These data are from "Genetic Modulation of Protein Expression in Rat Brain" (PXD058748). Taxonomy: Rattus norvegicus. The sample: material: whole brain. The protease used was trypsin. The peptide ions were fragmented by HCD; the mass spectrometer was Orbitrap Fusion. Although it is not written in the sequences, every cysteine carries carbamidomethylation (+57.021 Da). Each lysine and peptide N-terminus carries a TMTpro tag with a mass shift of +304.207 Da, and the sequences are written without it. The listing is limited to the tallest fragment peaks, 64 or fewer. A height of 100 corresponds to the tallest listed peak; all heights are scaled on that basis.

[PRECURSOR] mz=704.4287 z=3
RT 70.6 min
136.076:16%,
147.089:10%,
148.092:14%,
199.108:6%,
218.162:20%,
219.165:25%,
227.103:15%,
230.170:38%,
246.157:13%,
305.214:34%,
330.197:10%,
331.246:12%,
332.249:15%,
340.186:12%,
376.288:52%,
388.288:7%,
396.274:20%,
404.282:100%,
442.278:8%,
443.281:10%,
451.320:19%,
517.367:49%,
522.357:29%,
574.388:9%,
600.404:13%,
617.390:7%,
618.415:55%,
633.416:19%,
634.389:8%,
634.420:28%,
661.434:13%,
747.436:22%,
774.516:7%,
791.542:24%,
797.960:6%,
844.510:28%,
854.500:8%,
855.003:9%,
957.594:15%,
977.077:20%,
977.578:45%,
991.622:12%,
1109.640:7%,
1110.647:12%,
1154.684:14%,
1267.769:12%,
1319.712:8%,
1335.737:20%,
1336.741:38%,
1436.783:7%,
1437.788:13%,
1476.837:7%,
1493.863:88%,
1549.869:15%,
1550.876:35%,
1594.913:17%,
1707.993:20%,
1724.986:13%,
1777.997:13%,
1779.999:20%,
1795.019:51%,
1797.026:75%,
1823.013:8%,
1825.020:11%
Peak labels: [(451.320, "y1"), (522.357, "y2"), (791.542, "y4"), (396.274, "y4 2+"), (991.622, "y6"), (1154.684, "y7"), (1267.769, "y8"), (634.389, "y8 2+"), (1493.863, "y10"), (747.436, "y10 2+"), (1594.913, "y11"), (797.960, "y11 2+"), (1707.993, "y12"), (854.500, "y12 2+"), (404.282, "b1"), (517.367, "b2"), (618.415, "b3"), (844.510, "b5"), (957.594, "b6"), (661.434, "y3-NH3"), (774.516, "y4-NH3"), (1476.837, "y10-NH3"), (600.404, "b3-H2O"), (376.288, "a1"), (199.108, "int. TP"), (227.103, "int. PE"), (340.186, "int. PEL"), (136.076, "imm(Y)"), (305.214, "tag ion"), (855.003, "y12 2+ iso1")]
Top candidate: VLTPELYAELRAK
Posterior probability: 99%
Other possibilities: nothing close
Mass error: -0.2 ppm; Matched intensity: 53%; Source protein: Creatine kinase B-type (Ckb, P07335); Position in protein: 33-45; Residues whose order the peaks leave open: P4-E5, A8-E9, L10-R11